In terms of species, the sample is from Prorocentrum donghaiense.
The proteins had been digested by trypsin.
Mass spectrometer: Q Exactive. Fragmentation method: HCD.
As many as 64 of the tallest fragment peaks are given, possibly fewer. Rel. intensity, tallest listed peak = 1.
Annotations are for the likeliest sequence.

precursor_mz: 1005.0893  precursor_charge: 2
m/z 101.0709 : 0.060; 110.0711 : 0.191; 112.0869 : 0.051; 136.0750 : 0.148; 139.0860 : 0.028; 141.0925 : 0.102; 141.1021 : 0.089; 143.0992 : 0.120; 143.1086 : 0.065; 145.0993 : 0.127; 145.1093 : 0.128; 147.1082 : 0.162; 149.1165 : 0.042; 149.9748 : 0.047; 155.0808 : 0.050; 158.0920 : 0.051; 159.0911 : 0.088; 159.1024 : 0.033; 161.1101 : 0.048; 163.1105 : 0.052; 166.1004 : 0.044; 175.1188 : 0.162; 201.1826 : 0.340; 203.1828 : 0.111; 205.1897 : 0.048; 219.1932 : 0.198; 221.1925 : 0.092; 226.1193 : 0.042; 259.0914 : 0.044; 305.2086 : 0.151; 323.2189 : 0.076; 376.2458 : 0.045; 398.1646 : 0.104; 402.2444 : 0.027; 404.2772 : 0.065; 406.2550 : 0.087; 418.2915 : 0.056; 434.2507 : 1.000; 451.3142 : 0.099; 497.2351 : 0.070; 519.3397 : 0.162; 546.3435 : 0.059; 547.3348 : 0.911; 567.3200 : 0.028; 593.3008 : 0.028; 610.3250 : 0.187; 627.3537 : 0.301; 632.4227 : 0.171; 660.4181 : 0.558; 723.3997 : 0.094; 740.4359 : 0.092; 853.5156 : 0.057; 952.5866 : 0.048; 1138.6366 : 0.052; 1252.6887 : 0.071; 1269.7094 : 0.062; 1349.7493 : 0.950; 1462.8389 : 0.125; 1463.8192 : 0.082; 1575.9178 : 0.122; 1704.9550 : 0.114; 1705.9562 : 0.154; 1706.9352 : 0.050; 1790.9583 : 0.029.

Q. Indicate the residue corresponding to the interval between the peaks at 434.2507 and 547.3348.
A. The interval measures 113.0841 and matches leucine or isoleucine (L/I), residue mass 113.0841.

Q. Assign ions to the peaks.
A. {"112.09": "imm(R-NH3)", "155.08": "int PG", "158.09": "y1-NH3", "175.12": "y1", "305.21": "whole tag", "398.16": "int PGGGE", "402.24": "y4", "406.26": "a1", "434.25": "b1", "497.24": "int PGGGEV", "519.34": "a2", "547.33": "b2", "610.33": "y7-NH3", "627.35": "y7", "632.42": "a3", "660.42": "b3", "723.40": "y16-NH3++", "740.44": "y8", "853.52": "y9", "952.59": "y10", "1138.64": "y12", "1252.69": "y14", "1269.71": "b10", "1349.75": "y15", "1462.84": "y16", "1575.92": "y17"}

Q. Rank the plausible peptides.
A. {"(+304.21)-ELLPGGGEVLLPGAGLGR": "99%"}

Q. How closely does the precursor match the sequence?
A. The mass error is +0.8 ppm, as the calculated m/z is 1005.0885.

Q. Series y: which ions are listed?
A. y1, y4, y7, y8, y9, y10, y12, y14, y15, y16 and y17.